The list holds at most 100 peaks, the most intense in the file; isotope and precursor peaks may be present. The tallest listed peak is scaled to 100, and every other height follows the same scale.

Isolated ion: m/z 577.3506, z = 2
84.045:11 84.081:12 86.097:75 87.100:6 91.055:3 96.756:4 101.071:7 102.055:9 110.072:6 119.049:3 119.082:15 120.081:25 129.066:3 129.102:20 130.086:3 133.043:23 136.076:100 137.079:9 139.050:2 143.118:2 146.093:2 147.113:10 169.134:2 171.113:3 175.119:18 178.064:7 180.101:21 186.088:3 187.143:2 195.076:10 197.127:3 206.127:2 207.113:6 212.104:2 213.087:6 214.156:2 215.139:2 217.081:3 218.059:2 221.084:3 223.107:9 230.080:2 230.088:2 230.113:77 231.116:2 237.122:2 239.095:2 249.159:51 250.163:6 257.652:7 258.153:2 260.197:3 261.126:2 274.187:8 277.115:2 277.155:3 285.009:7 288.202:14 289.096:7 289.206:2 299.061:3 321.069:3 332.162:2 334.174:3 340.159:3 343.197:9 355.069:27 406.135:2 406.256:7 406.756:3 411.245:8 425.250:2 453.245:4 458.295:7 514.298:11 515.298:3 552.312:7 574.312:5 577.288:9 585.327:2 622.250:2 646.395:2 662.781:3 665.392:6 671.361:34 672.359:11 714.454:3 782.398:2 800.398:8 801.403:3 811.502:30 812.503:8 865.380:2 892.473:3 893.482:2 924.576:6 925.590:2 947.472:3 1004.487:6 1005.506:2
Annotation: 84.045: Imm-Q-NH3, 84.081: Imm-K-NH3, 86.097: Imm-L/I, 87.100: Imm-L/I isotope, 101.071: Imm-Q, 129.102: y(1)-H2O, 130.086: y(1)-NH3, 147.113: y(1), 212.104: b(2)-H2O, 213.087: b(2)-NH3, 230.113: b(2), 231.116: b(2) isotope, 260.197: y(2), 340.159: int(PGGQ), 343.197: b(3), 406.256: y(8)(2+), 406.756: y(8)(2+) isotope, 453.245: int(PGGQI), 552.312: int(PGGQIV), 714.454: y(7), 811.502: y(8), 812.503: y(8) isotope
Best candidate: TQLPGGQIVIK - 0.99
Modified residues: none | Formula: C52H92N14O15 | Calculated monoisotopic mass: 1152.6867 Da | Precursor error: -0.0 ppm | Bond coverage: 5 of 10 | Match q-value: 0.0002 | Measured neutral mass: 1152.687 Da

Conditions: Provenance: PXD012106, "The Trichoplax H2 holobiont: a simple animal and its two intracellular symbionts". Sample: Trichoplax sp. H2. Sample details: material: whole animals. The protease here was trypsin. MS2 spectra: HCD, acquired on Q Exactive.